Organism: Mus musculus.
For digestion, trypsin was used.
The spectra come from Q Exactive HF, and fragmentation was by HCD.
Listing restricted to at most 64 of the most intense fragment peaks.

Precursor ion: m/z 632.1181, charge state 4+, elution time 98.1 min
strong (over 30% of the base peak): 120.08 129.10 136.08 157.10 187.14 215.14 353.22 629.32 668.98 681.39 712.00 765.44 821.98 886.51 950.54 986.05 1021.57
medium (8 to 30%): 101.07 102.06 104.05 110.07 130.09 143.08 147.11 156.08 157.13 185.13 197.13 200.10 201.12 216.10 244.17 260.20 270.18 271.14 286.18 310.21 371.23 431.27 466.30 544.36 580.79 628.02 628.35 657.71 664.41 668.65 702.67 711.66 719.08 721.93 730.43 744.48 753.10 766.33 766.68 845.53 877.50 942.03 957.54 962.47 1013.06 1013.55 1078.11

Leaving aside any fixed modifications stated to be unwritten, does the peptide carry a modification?
No reportable modification.

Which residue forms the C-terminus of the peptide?
Lysine [K].

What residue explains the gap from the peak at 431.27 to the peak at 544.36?
With a residue mass of 113.08, leucine or isoleucine (L/I) matches the gap of 113.09.

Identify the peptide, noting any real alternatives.
1) GVITIAAQELSDNRVITLSLAGRK (prob. 99%)

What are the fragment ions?
imm(Q)	101.07
imm(E)	102.06
a2	129.10
y1-NH3	130.09
AA internal	143.08
y1	147.11
b2	157.10
IA-CO internal	157.13
IA internal	185.13
IT-CO internal	187.14
IT-H2O internal	197.13
AQ internal	200.10
LS internal	201.12
IT internal	215.14
b3	270.18
AAQ internal	271.14
TIA internal	286.18
b4-H2O	353.22
b4	371.23
y4	431.27
b5-H2O	466.30
y5	544.36
y18(3+)	657.71
y12(2+)	664.41
y19(3+)	681.39
y20(3+)	719.08
y13(2+)	721.93
y7	744.48
y14(2+)	765.44
y15(2+)	821.98
y8	845.53
y16-H2O(2+)	877.50
y16(2+)	886.51
y17-NH3(2+)	942.03
y17(2+)	950.54
y18(2+)	986.05
y19-NH3(2+)	1013.06
y19(2+)	1021.57
y20(2+)	1078.11

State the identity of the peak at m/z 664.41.
m/z 664.41 is labelled y12(2+), which refers to the last 12 residues (NRVITLSLAGRK), charge 2+.